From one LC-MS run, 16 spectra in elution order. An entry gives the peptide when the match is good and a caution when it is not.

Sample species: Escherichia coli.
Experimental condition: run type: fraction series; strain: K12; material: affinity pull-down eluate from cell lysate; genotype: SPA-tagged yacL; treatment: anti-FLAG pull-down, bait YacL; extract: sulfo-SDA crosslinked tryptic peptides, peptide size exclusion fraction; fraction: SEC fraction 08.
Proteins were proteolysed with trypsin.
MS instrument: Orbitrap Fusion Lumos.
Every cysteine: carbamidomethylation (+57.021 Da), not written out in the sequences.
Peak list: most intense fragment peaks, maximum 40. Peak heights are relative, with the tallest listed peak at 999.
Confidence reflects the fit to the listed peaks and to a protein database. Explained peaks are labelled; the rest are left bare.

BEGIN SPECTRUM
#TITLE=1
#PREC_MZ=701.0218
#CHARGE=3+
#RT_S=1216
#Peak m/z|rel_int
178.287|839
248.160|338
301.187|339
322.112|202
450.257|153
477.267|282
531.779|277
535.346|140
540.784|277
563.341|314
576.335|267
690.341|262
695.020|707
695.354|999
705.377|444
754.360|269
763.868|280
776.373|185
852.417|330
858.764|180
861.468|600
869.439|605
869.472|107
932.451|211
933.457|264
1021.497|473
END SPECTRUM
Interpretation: not identified
Observed mass: 2100.044 Da

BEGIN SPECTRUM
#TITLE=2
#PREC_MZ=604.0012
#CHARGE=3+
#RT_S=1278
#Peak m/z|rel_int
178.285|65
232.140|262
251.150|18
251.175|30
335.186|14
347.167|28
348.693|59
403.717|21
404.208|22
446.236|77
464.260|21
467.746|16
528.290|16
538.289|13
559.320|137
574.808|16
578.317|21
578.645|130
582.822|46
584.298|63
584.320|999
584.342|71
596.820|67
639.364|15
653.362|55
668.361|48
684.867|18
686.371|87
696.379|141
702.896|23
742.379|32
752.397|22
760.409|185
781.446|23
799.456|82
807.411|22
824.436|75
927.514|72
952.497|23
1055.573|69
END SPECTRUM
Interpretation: unidentified
Observed mass: 1808.982 Da

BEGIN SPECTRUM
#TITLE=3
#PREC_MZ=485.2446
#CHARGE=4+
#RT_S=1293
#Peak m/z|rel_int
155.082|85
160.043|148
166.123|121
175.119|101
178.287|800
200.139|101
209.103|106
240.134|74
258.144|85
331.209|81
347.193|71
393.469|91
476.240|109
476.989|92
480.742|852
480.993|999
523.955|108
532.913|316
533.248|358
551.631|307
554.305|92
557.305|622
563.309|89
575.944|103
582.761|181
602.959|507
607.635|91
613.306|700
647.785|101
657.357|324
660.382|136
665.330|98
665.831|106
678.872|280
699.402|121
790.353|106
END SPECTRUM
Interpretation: no confident match
Observed mass: 1936.949 Da

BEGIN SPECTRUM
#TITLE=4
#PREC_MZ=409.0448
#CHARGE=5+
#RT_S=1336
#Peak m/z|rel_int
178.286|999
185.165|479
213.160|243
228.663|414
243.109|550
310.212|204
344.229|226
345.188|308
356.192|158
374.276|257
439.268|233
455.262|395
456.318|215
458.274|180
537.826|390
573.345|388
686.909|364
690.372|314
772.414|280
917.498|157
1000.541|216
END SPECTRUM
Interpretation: not identified
Observed mass: 2040.188 Da

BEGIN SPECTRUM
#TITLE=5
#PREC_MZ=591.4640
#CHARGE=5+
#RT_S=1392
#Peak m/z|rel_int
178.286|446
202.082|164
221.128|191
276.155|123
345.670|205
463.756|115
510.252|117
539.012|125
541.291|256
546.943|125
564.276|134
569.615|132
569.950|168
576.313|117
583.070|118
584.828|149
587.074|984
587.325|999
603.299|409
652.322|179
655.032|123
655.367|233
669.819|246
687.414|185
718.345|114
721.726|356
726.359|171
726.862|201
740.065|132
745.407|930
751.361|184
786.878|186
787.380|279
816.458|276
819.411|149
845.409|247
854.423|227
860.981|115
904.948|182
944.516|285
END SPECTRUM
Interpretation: none found
Observed mass: 2952.284 Da

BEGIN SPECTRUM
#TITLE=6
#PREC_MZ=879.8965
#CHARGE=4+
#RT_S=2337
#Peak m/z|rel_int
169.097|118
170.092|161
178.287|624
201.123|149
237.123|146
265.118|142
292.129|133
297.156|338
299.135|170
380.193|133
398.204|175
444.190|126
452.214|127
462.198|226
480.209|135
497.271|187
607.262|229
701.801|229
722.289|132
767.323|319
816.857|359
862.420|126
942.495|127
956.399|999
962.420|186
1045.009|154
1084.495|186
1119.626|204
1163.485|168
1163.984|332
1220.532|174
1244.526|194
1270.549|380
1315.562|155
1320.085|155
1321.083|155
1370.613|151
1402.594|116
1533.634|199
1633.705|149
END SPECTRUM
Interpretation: not identified
Observed mass: 3515.557 Da

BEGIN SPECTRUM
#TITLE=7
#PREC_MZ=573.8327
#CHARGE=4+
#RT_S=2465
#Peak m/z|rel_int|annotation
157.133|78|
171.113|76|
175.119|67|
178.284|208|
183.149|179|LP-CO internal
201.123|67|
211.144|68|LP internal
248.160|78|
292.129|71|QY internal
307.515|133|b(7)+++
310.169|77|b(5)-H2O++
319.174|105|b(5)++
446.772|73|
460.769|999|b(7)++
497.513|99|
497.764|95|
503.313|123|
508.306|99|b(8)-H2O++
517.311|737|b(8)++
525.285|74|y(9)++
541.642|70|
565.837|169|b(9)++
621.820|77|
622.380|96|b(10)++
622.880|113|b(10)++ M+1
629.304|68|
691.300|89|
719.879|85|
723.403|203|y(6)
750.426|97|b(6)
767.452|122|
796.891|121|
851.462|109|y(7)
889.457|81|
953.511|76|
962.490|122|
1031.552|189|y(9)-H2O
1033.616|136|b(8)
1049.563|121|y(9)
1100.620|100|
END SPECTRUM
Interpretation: RELHTIK(+42.01)LPLPTQYQTAIK [good]
Modifications: acetylation on K7; Elemental formula: C105H174N28O29; Calculated monoisotopic mass: 2291.3002 Da; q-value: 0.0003; From protein: RNA polymerase-associated protein RapA (rapA, P60241); Observed mass: 2291.302 Da; Order taken from the database: R1-T5, P11-T12, Y14-K19

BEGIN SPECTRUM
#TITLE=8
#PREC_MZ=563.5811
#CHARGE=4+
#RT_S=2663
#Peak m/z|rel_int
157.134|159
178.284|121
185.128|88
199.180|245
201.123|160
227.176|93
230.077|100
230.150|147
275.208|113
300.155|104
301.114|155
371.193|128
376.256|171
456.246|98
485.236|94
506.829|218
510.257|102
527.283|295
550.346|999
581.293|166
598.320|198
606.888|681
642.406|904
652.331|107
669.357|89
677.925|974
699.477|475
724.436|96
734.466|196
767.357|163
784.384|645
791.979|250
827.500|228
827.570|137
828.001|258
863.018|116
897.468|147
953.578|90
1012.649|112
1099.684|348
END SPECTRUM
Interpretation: unknown
Observed mass: 2250.295 Da

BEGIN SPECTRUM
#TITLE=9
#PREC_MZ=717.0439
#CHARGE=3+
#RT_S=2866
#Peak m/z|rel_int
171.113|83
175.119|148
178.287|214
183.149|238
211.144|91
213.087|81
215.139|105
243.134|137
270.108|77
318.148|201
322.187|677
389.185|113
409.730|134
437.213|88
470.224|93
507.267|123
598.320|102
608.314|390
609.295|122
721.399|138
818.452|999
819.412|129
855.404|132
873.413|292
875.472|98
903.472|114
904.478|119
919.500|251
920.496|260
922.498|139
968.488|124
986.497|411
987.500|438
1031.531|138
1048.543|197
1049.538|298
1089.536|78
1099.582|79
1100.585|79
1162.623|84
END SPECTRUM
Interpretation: no reliable match
Observed mass: 2148.110 Da

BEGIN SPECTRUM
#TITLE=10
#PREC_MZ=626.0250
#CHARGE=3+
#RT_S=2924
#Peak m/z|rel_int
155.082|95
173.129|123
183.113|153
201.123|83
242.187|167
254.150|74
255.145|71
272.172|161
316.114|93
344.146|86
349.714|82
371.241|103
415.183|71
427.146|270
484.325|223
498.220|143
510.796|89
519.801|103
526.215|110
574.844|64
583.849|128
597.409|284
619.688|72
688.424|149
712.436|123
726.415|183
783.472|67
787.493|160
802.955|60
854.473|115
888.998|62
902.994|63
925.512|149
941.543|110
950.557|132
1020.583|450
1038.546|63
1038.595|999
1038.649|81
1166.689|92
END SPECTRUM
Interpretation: no confident match
Observed mass: 1875.053 Da

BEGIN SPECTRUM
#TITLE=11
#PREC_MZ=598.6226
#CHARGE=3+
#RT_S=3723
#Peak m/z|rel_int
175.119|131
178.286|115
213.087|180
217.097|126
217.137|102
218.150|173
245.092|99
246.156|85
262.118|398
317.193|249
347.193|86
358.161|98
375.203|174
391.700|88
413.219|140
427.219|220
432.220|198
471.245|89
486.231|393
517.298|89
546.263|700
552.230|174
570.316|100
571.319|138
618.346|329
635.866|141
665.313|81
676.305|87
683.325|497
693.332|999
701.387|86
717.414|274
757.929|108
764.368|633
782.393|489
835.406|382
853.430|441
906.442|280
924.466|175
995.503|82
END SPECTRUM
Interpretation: no reliable match
Observed mass: 1792.846 Da

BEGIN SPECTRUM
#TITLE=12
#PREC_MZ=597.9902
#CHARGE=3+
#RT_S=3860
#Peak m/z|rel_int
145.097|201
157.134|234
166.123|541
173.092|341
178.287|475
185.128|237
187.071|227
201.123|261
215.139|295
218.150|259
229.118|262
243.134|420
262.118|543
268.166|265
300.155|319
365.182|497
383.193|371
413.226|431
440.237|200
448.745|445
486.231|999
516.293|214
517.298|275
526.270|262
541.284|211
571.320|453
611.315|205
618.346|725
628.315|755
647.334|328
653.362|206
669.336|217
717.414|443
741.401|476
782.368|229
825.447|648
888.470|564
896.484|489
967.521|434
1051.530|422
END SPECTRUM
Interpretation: no confident match
Observed mass: 1790.949 Da

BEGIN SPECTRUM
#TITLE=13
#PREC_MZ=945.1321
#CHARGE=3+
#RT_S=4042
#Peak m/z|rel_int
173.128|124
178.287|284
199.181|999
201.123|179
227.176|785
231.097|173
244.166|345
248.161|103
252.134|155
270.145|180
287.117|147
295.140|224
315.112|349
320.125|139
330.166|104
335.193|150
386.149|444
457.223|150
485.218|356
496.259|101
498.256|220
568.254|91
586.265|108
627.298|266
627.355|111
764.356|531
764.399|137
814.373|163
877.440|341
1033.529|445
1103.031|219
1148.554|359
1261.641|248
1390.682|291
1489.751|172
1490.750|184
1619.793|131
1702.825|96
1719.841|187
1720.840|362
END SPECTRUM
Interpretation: no confident match
Observed mass: 2832.374 Da

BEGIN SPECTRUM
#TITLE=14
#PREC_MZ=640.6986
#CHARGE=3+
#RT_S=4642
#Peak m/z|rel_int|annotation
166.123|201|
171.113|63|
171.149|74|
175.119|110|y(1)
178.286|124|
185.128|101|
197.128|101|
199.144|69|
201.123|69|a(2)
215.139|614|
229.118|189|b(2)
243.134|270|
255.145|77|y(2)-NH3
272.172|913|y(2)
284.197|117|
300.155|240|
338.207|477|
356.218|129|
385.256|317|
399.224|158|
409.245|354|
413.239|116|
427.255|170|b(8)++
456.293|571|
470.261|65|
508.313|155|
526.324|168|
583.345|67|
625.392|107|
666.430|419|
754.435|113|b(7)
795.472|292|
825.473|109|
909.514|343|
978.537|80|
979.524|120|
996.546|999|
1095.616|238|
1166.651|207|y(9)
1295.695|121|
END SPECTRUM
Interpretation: EVVKGAK(+42.01)VYGYRQKPR [speculative]; or EVVK(+42.01)GAKVYGYRQKPR [speculative]; or EVVKGAKVYGYRQK(+42.01)PR [speculative]
The site of the modification is ambiguous.
Observed mass: 1919.074 Da

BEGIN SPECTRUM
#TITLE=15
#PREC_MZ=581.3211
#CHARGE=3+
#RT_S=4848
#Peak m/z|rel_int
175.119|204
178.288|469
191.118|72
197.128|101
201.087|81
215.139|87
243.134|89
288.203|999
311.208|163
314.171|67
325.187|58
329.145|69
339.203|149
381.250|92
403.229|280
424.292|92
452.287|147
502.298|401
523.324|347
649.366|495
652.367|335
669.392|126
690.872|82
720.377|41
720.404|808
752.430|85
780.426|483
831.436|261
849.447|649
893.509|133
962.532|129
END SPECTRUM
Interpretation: not identified
Observed mass: 1740.941 Da

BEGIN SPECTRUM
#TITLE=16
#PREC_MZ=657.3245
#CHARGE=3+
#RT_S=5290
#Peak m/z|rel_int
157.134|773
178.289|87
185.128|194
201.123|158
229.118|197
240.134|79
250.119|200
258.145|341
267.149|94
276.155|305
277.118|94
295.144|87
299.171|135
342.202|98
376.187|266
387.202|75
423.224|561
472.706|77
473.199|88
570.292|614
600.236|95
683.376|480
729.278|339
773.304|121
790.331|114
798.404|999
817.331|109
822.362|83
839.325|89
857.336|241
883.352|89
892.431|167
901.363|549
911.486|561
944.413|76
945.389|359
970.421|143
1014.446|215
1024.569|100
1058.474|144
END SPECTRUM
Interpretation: unassigned
Observed mass: 1968.952 Da